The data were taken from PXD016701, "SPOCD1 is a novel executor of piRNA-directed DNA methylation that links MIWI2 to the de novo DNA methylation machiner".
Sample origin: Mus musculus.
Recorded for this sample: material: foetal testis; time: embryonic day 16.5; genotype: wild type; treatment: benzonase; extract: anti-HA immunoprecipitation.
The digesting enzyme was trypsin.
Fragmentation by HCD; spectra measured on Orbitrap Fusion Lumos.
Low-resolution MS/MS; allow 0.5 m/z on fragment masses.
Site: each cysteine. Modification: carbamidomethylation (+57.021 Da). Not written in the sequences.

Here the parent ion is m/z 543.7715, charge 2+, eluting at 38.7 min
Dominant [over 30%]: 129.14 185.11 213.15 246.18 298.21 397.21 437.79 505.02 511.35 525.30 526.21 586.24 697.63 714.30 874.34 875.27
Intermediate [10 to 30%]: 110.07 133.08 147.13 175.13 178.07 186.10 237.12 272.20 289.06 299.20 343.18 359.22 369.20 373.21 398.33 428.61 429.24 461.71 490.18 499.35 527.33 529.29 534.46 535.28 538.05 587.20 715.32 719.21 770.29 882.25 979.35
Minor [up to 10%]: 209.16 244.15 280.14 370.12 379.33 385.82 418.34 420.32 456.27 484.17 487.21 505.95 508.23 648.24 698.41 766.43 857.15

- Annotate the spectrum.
  175.13 → y1 +R
272.20 → y2 +P
343.18 → y3 +A
529.29 → y5 +GE
586.24 → y6 +G
714.30 → y7 +Q
874.34 → y8 +C
437.79 → y8^2+
487.21 → y9^2+ +V
213.15 → b2 +LV
373.21 → b3 +C
484.17 → b4-NH3
185.11 → a2
587.20 → y6 M+1
715.32 → y7 M+1
875.27 → y8 M+1

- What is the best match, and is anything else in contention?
  LVCQGGEAPR
Est. probability: 0.99

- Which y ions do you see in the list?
  y1, y2, y3, y5, y6, y7, y8 and y9.

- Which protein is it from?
  Egl nine homolog 1 (Egln1, Q91YE3), residues 56 to 65.

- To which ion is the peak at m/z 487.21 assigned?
  m/z 487.21 is y9^2+: the last 9 residues (VCQGGEAPR), charge 2+.